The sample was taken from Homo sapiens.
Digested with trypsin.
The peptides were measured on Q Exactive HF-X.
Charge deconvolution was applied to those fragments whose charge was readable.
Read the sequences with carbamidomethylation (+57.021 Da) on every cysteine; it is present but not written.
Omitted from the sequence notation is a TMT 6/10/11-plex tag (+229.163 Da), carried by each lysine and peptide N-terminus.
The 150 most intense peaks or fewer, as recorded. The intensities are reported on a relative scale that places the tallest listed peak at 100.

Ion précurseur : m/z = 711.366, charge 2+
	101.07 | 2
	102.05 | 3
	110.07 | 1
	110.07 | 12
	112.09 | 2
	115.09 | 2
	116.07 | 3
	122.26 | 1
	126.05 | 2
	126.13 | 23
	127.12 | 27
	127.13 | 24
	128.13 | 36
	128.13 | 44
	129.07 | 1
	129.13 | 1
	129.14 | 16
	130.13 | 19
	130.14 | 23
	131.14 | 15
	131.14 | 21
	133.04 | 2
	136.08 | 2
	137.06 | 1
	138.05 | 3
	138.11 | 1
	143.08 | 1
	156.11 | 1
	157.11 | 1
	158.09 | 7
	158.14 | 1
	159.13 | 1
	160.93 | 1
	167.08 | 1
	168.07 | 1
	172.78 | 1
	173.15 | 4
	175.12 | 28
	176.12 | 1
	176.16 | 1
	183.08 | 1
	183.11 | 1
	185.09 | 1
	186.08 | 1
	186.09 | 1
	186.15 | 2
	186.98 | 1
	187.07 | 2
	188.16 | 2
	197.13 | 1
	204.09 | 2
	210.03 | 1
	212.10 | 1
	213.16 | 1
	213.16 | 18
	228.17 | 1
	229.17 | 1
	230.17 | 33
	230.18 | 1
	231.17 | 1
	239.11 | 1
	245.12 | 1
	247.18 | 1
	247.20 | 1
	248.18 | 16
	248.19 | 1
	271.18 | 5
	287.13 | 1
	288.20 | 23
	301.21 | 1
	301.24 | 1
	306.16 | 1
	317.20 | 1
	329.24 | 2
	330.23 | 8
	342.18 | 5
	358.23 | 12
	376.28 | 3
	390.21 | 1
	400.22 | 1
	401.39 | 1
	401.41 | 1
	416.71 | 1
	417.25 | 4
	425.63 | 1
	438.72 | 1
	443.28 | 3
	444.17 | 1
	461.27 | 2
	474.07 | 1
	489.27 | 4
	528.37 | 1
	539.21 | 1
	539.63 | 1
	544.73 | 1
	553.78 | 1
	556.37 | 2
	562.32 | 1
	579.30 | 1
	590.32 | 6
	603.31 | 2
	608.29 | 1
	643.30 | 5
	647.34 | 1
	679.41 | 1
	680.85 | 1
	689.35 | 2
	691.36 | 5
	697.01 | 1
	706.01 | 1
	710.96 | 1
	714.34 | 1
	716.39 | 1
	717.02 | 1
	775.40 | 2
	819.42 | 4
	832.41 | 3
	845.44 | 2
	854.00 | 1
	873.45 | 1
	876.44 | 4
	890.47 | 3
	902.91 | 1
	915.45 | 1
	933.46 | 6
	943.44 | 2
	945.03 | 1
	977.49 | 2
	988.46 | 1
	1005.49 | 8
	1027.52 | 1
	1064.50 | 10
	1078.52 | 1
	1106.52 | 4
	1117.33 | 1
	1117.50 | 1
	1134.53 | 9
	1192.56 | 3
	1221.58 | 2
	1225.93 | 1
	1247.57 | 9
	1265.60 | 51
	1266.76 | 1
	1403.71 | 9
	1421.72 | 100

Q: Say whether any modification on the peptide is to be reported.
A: The answer is no.

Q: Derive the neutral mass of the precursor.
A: Applying (m/z − 1.00728) × 2 yields 1420.717 Da.

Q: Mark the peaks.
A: 101.07 imm. Q, 102.05 imm. E, 112.09 imm. R-NH3, 126.13 reporter, 127.12 reporter, 127.13 reporter, 128.13 reporter, 128.13 reporter, 129.13 reporter, 129.14 reporter, 130.13 reporter, 130.14 reporter, 131.14 reporter, 131.14 reporter, 157.11 y1-H2O, 158.09 y1-NH3, 175.12 y1, 176.12 y1 iso1, 230.17 cleaved tag, 231.17 cleaved tag iso1, 271.18 y2-NH3, 287.13 internal TQG, 288.20 y2, 330.23 a1, 358.23 b1, 400.22 y3-NH3, 416.71 y7²⁺, 417.25 y3, 444.17 internal QGEE, 461.27 a2, 489.27 b2, 562.32 a3, 590.32 b3, 603.31 y5, 691.36 b4, 714.34 y6-NH3, 819.42 b5, 832.41 y7, 876.44 b6, 915.45 y8-H2O, 933.46 y8, 977.49 a7, 988.46 b7-NH3, 1005.49 b7, 1064.50 y9, 1117.50 b8-NH3, 1134.53 b8, 1421.72 precursor

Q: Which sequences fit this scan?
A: QMTTQGEELR
Conf.: 99%

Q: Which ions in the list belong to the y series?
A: y1, y2, y3, y5, y7, y8 and y9.

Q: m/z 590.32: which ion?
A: You are looking at b3 at m/z 590.32, which corresponds to the first 3 residues (QMT), charge 1+.

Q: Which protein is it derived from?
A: Golgin subfamily A member 4 (GOLGA4, Q13439), residues 393 to 402.

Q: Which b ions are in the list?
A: b1, b2, b3, b4, b5, b6, b7 and b8.